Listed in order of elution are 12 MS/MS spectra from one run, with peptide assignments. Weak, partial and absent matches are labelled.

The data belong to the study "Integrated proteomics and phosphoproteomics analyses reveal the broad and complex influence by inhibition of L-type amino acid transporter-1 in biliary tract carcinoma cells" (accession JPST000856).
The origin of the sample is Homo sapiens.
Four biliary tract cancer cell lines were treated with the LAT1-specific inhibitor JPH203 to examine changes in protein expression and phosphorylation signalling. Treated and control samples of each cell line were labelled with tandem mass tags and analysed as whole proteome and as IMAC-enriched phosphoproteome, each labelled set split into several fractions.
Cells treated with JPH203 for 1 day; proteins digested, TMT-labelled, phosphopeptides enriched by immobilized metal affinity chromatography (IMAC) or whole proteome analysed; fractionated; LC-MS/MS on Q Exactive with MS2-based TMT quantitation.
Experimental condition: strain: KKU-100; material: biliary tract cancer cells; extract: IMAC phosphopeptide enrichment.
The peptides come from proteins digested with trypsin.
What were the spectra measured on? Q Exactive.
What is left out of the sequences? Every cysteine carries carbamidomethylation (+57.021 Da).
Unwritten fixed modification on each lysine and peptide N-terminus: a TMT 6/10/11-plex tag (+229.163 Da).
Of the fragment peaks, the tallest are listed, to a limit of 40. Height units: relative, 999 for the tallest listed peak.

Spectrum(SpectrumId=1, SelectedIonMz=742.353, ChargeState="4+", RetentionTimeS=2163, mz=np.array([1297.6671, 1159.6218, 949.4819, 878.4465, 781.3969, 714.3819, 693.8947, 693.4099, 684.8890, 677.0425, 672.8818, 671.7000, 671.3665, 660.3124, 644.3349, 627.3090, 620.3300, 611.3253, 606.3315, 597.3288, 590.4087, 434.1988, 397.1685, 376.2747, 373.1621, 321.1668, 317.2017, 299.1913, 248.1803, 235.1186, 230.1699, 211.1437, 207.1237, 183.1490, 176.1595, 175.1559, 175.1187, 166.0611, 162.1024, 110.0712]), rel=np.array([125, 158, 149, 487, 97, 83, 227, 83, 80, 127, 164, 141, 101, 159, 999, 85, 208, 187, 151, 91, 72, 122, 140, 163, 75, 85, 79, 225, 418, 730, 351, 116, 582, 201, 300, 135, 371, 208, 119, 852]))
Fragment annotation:
* 644.3349 = y_6
* 110.0712 = imm(H)
* 235.1186 = int. PH
* 207.1237 = int. PH-28
* 878.4465 = y_8
* 175.1187 = y_1
* 230.1699 = whole tag
* 183.1490 = int. PL-28
* 611.3253 = b_10-98^2
* 660.3124 = b_10^2
* 1159.6218 = y_11
* 949.4819 = y_9
* 397.1685 = b_1
* 434.1988 = y_4
* 211.1437 = int. PL
* 781.3969 = y_7
* 627.3090 = y_6-17
Peptide matches: {"S[+79.9663]PSRPHPGGHPHSS[+79.9663]PLAPHPISGDR": "60%", "S[+79.9663]PSRPHPGGHPHS[+79.9663]SPLAPHPISGDR": "25%"}
Neutral mass: 2965.383 Da

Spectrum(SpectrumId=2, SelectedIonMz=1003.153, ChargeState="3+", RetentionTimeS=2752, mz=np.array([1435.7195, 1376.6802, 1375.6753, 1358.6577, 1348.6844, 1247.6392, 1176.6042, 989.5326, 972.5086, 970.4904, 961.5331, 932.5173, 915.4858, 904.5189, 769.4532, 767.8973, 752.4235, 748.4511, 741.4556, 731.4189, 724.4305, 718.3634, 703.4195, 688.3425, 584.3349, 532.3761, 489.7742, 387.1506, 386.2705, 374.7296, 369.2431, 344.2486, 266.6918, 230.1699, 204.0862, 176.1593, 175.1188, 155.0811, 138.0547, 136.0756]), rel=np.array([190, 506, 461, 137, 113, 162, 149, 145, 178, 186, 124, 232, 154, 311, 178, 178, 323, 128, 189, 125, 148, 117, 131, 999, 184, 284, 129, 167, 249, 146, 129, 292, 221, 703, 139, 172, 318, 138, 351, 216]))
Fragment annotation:
* 688.3425 = b_12^2
* 230.1699 = whole tag
* 1376.6802 = b_12+i
* 1375.6753 = b_12
* 752.4235 = b_6-17
* 175.1188 = y_1
* 904.5189 = a_7
* 532.3761 = y_2
* 386.2705 = b_1
* 932.5173 = b_7
* 266.6918 = y_2^2
* 136.0756 = imm(Y)
* 1435.7195 = y_11-98
* 741.4556 = a_6
* 970.4904 = precursor-98^3
* 584.3349 = b_4-17
* 767.8973 = y_12-98^2
* 769.4532 = b_6
* 972.5086 = b_8-17
* 387.1506 = int. PSSD
* 1247.6392 = y_9-98
* 915.4858 = b_7-17
* 1176.6042 = y_8-98
* 374.7296 = y_4^2
* 989.5326 = b_8
* 155.0811 = int. GP
* 1358.6577 = b_12-17
* 489.7742 = y_6^2
* 748.4511 = y_4
* 731.4189 = y_4-17
* 718.3634 = y_11-98^2
* 1348.6844 = y_10-98
Peptide matches: {"RTGGPAYGPSSDVSTAS[+79.9663]ETESEKR": "60%", "RTGGPAYGPSSDVSTASET[+79.9663]ESEKR": "35%"}
Neutral mass: 3006.437 Da

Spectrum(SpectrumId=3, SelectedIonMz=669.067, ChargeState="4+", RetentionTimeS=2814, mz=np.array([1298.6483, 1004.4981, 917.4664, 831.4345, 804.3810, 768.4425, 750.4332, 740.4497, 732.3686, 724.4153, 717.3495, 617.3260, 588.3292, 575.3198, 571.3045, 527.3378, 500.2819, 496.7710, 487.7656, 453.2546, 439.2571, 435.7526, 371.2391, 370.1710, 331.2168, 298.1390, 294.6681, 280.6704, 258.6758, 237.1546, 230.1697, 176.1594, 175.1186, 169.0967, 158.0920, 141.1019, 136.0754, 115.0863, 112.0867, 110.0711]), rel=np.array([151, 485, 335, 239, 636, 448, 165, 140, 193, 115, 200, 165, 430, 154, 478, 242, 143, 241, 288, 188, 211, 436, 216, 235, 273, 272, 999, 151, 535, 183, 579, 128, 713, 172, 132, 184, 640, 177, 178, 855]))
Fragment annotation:
* 294.6681 = b_3^2
* 175.1186 = y_1
* 136.0754 = imm(Y)
* 230.1697 = whole tag
* 571.3045 = b_3-17
* 588.3292 = b_3
* 298.1390 = int. PAE
* 831.4345 = y_7-64
* 371.2391 = y_3-64
* 732.3686 = y_6
* 237.1546 = b_2^2
* 112.0867 = imm(R-17)
* 1298.6483 = y_11-64
* 500.2819 = y_4-64
* 158.0920 = y_1-17
Peptide matches: {"SRDPGM[+15.9949]VRS[+79.9663]PQNQYPAELM[+15.9949]R": "55%", "SRDPGM[+15.9949]VRSPQNQY[+79.9663]PAELM[+15.9949]R": "5%"}
Neutral mass: 2672.239 Da

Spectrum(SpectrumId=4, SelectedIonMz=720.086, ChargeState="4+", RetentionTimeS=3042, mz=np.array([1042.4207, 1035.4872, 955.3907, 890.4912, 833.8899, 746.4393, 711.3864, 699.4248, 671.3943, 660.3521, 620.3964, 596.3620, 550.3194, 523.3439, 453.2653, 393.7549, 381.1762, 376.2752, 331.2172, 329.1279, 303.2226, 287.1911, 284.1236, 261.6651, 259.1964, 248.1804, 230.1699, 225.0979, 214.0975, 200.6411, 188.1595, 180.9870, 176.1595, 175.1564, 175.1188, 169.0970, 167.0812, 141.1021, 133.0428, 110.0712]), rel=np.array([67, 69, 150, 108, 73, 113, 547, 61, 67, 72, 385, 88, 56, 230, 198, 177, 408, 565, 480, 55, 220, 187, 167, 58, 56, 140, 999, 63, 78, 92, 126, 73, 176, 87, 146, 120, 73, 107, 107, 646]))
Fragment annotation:
* 230.1699 = whole tag
* 110.0712 = imm(H)
* 376.2752 = y_1
* 711.3864 = b_5
* 331.2172 = b_1
* 381.1762 = int. PPAD
* 620.3964 = y_3
* 523.3439 = y_2
* 303.2226 = a_1
* 284.1236 = int. PAD
* 169.0970 = int. PA
* 746.4393 = y_5-98
* 890.4912 = y_7-98
* 141.1021 = int. PA-28
* 133.0428 = imm(C(cam))
* 596.3620 = b_4
* 225.0979 = int. SH
* 329.1279 = int. PAC
Peptide matches: {"TPPADPACPEREDSHGSGS[+79.9663]PFK": "80%", "TPPADPACPEREDSHGS[+79.9663]GSPFK": "5%"}
Neutral mass: 2876.315 Da

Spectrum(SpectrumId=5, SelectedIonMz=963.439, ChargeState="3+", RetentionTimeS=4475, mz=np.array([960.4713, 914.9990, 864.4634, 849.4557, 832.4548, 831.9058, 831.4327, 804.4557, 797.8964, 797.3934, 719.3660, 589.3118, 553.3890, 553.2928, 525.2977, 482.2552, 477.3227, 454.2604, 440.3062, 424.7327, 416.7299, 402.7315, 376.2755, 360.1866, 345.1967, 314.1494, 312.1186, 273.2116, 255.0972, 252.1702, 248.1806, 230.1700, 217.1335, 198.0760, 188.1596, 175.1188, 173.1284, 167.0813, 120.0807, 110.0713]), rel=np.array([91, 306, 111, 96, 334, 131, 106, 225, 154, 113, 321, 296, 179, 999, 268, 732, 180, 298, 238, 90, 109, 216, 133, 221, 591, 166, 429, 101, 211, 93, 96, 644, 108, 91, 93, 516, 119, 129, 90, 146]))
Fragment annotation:
* 553.2928 = b_3
* 482.2552 = b_2
* 230.1700 = whole tag
* 345.1967 = b_1
* 175.1188 = y_1
* 832.4548 = b_6-98
* 719.3660 = b_5-98
* 454.2604 = a_2
* 589.3118 = y_10^2
* 525.2977 = a_3
* 360.1866 = b_5-98^2
* 797.8964 = y_14^2+i
* 110.0713 = imm(H)
* 831.9058 = y_15-98^2
* 797.3934 = y_14^2
* 416.7299 = b_6-98^2
* 831.4327 = y_7-17
* 960.4713 = y_8-17
* 424.7327 = y_7^2
* 120.0807 = imm(F)
Peptide matches: {"DHAPS[+79.9663]IPTS[+79.9663]PFGDSLESSTELRR": "80%", "DHAPSIPT[+79.9663]S[+79.9663]PFGDSLESSTELRR": "5%"}
Neutral mass: 2887.295 Da

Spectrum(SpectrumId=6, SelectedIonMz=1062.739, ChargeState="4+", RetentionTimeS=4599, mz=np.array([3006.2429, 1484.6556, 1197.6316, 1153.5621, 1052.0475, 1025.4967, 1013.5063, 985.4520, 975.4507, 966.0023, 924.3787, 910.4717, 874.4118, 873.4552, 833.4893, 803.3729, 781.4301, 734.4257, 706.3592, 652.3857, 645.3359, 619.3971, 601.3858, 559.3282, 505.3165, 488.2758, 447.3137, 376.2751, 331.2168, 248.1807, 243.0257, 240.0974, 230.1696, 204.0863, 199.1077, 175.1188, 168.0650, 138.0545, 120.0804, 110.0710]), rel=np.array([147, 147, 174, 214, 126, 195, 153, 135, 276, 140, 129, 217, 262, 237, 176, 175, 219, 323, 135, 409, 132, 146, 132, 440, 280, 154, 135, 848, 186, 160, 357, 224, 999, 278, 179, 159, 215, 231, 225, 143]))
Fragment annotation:
* 230.1696 = whole tag
* 376.2751 = y_1
* 559.3282 = b_3
* 652.3857 = y_3
* 505.3165 = y_2
* 873.4552 = b_6
* 120.0804 = imm(F)
* 781.4301 = y_4
* 910.4717 = y_5
* 1153.5621 = y_7
* 1025.4967 = y_6
* 331.2168 = b_1
* 1484.6556 = b_11-17
Peptide matches: {"TLDAQDRS[+79.9663]FGTRPLSSGFS[+79.9663]PEEAQQQDEEFEK": "20%", "TLDAQDRSFGTRPLSS[+79.9663]GFS[+79.9663]PEEAQQQDEEFEK": "15%", "TLDAQDRSFGTRPLS[+79.9663]SGFS[+79.9663]PEEAQQQDEEFEK": "15%", "TLDAQDRSFGT[+79.9663]RPLSSGFS[+79.9663]PEEAQQQDEEFEK": "10%"}
Neutral mass: 4246.927 Da

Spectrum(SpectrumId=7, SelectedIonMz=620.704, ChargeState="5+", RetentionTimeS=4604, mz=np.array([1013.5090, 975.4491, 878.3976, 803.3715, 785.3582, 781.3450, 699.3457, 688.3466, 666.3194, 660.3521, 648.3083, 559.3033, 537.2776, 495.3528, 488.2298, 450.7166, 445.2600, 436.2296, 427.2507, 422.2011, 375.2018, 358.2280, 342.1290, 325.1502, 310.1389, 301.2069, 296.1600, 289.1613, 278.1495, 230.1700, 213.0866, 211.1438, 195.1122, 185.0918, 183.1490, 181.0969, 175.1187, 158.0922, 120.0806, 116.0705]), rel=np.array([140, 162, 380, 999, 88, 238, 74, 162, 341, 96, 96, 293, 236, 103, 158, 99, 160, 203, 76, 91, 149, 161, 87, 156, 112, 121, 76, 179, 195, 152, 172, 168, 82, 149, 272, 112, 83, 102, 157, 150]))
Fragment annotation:
* 803.3715 = b_6
* 878.3976 = y_8
* 666.3194 = y_6
* 559.3033 = b_4
* 183.1490 = int. PI-28
* 781.3450 = y_7
* 537.2776 = y_5
* 436.2296 = y_4
* 278.1495 = int. PPT-18
* 289.1613 = y_3
* 213.0866 = int. DP
* 211.1438 = int. PI
* 688.3466 = b_5
* 975.4491 = y_9
* 358.2280 = b_2
* 445.2600 = b_3
* 488.2298 = y_9^2
* 120.0806 = imm(F)
* 325.1502 = y_6-17^2
* 230.1700 = whole tag
* 185.0918 = int. PS
* 1013.5090 = b_8
* 301.2069 = b_1
* 310.1389 = int. PPD
* 158.0922 = y_1-17
* 648.3083 = y_6-18
* 660.3521 = a_5
* 785.3582 = b_6-18
* 342.1290 = int. EDP
* 175.1187 = y_1
* 195.1122 = int. PP
* 427.2507 = b_3-18
* 296.1600 = int. PPT
Peptide matches: {"AGSNEDPILAPSGT[+79.9663]PPPTIPPDETFGGR": "60%", "AGSNEDPILAPS[+79.9663]GTPPPTIPPDETFGGR": "20%", "AGSNEDPILAPSGTPPPT[+79.9663]IPPDETFGGR": "20%"}
Neutral mass: 3098.484 Da

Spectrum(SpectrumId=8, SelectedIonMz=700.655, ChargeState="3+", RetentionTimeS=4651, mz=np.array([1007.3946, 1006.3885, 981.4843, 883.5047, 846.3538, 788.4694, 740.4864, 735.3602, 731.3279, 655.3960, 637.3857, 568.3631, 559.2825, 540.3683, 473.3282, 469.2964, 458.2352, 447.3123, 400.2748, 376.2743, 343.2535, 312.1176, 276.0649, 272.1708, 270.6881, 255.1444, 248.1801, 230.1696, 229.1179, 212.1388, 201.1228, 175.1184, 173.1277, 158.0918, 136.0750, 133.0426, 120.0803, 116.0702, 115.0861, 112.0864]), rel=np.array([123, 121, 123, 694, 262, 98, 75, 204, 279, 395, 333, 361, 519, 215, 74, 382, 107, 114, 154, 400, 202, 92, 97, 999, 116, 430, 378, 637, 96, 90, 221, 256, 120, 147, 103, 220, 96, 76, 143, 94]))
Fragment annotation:
* 272.1708 = y_2
* 883.5047 = b_7-98
* 230.1696 = whole tag
* 559.2825 = y_5
* 255.1444 = y_2-17
* 655.3960 = b_5-98
* 469.2964 = b_3-98
* 568.3631 = b_4-98
* 731.3279 = y_7
* 846.3538 = y_8
* 175.1184 = y_1
* 201.1228 = int. SL
* 133.0426 = imm(C(cam))
* 735.3602 = b_5-18
* 343.2535 = b_1
* 400.2748 = b_2
* 158.0918 = y_1-17
* 1007.3946 = y_9+i
* 981.4843 = b_7
* 1006.3885 = y_9
* 173.1277 = int. SL-28
* 458.2352 = y_4
* 276.0649 = int. CD
* 229.1179 = int. LD
* 112.0864 = imm(R-17)
Peptide matches: {"LGS[+79.9663]VSLDLCDGDTGEPR": "99%"}
Share of listed intensity explained: 75%; Bonds covered: 10 of 16; Neutral mass: 2098.943 Da

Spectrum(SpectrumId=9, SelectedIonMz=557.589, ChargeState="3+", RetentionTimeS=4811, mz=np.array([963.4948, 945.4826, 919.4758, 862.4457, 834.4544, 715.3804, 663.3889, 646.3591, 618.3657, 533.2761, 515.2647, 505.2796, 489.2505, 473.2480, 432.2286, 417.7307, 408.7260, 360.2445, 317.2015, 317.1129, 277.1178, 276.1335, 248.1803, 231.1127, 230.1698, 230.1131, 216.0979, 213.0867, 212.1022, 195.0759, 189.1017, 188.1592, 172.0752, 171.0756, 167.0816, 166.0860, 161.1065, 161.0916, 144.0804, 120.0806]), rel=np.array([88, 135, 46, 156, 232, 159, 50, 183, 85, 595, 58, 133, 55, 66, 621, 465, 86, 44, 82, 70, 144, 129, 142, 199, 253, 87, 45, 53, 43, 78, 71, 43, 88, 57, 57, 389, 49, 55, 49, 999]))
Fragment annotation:
* 120.0806 = imm(F)
* 432.2286 = b_2
* 533.2761 = b_3
* 166.0860 = y_1
* 230.1698 = whole tag
* 646.3591 = b_4
* 715.3804 = b_5-98
* 862.4457 = b_6-98
* 277.1178 = y_2-17
* 505.2796 = a_3
* 276.1335 = y_2-18
* 963.4948 = b_7-98
* 230.1131 = int. TQ
* 618.3657 = a_4
* 317.2015 = b_1
* 515.2647 = b_3-18
* 216.0979 = int. SQ
* 212.1022 = int. TQ-18
Peptide matches: {"SDTIS[+79.9663]FTQTSQF": "75%", "SDTISFT[+79.9663]QTSQF": "10%", "SDTISFTQT[+79.9663]SQF": "5%", "SDTISFTQTS[+79.9663]QF": "5%"}
Neutral mass: 1669.745 Da

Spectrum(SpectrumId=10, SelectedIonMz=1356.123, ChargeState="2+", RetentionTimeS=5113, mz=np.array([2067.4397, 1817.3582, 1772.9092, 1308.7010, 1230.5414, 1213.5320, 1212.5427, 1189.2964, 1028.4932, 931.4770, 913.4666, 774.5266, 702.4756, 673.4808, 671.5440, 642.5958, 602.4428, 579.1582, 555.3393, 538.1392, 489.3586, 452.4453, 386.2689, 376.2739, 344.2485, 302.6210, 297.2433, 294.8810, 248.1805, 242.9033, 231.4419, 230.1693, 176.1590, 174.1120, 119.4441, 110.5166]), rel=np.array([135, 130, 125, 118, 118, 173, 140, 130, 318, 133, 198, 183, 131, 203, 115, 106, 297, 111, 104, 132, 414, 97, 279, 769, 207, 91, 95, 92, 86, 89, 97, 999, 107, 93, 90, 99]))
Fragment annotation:
* 230.1693 = whole tag
* 376.2739 = y_1
* 489.3586 = y_2
* 1028.4932 = b_8-98
* 602.4428 = y_3
* 386.2689 = b_1
* 673.4808 = y_4
* 913.4666 = b_7-98
* 774.5266 = y_5
Peptide matches: {"RGTGQS[+79.9663]DDS[+79.9663]DIWDDTALIK": "35%", "RGTGQSDDS[+79.9663]DIWDDT[+79.9663]ALIK": "25%", "RGT[+79.9663]GQSDDS[+79.9663]DIWDDTALIK": "25%"}
Neutral mass: 2710.231 Da

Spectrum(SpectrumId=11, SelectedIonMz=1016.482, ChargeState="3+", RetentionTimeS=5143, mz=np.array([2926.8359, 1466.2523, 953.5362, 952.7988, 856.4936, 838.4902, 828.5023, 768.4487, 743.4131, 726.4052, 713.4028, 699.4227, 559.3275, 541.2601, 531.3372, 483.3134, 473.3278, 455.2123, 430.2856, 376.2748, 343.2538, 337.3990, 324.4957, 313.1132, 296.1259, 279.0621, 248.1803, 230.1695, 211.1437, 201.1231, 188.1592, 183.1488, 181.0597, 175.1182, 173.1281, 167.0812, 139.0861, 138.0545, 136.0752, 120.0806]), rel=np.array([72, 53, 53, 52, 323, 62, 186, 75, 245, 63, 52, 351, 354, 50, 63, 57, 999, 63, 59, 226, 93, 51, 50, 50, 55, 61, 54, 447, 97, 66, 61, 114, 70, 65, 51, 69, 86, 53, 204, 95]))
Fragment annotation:
* 473.3278 = y_2
* 230.1695 = whole tag
* 559.3275 = b_3
* 699.4227 = y_4
* 856.4936 = b_6
* 743.4131 = b_5
* 376.2748 = y_1
* 136.0752 = imm(Y)
* 828.5023 = a_6
* 183.1488 = int. LP-28
* 211.1437 = int. LP
* 343.2538 = b_1
* 768.4487 = y_5-98
* 201.1231 = int. SL
* 455.2123 = int. PIED
* 531.3372 = a_3
* 838.4902 = b_6-18
* 430.2856 = b_2
* 173.1281 = int. SL-28
Peptide matches: {"LSEPSLPIEDSQDLY[+79.9663]NAS[+79.9663]PEPK": "55%", "LSEPSLPIEDS[+79.9663]QDLYNAS[+79.9663]PEPK": "35%"}
Neutral mass: 3046.424 Da

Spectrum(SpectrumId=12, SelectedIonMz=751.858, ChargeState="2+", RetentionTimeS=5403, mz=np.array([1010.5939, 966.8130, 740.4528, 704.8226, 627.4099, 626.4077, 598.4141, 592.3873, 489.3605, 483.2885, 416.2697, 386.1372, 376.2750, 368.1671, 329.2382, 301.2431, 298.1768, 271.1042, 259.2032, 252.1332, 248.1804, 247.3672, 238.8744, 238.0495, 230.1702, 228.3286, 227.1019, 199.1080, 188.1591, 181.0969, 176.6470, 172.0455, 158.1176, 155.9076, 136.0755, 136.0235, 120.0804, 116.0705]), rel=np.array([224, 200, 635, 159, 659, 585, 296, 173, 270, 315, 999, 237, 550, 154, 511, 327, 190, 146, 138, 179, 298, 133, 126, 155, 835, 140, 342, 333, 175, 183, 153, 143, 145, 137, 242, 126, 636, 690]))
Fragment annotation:
* 416.2697 = b_2
* 230.1702 = whole tag
* 116.0705 = y_1
* 740.4528 = b_5
* 626.4077 = b_4
* 329.2382 = b_1
* 199.1080 = y_2-98
* 301.2431 = a_1
* 598.4141 = a_4
* 298.1768 = y_3-98
Peptide matches: {"VSPLNLS[+79.9663]SVT[+79.9663]P": "55%", "VSPLNLSS[+79.9663]VT[+79.9663]P": "35%", "VSPLNLS[+79.9663]S[+79.9663]VTP": "5%"}
Neutral mass: 1501.701 Da